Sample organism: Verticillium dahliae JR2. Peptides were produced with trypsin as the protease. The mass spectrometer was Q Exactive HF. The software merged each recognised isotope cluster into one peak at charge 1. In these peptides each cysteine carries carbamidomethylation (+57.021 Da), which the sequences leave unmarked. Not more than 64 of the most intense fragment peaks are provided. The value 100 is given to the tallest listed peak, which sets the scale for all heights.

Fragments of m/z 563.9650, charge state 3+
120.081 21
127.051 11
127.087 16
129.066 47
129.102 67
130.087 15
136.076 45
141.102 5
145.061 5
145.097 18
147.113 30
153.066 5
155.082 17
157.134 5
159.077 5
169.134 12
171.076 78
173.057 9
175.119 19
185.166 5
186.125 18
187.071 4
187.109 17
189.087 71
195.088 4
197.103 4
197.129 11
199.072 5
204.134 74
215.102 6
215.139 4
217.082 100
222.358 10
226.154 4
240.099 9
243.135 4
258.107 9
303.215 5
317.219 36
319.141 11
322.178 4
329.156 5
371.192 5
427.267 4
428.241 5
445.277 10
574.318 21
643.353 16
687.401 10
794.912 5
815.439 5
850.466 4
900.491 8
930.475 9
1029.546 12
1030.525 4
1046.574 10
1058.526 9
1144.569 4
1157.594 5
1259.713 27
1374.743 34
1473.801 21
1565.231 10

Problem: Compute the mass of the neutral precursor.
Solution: From (m/z − 1.00728) × 3 we get 1688.873 Da.

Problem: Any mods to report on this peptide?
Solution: No, there is none to report.

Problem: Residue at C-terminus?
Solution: Lysine, i.e. K.

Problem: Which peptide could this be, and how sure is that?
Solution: TDVDGRPVYIEQLGK
How sure: 0.99

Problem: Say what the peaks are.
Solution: y1-H2O = 129.102, y1-NH3 = 130.087, Y immonium = 136.076, internal-DG-CO = 145.061, y1 = 147.113, internal-PV-CO = 169.134, internal-DG = 173.057, y2-H2O = 186.125, y2-NH3 = 187.109, a2 = 189.087, internal-PV = 197.129, b2-H2O = 199.072, y2 = 204.134, internal-DV = 215.102, internal-IE-CO = 215.139, b2 = 217.082, internal-EQ-H2O = 240.099, internal-IE = 243.135, internal-EQ = 258.107, y3 = 317.219, internal-DGR = 329.156, internal-IEQ = 371.192, y4-H2O = 427.267, y4 = 445.277, y5 = 574.318, y6 = 687.401, y14^2 = 794.912, y7 = 850.466, y11 = 1259.713, y12 = 1374.743, y13 = 1473.801

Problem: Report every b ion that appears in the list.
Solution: b2.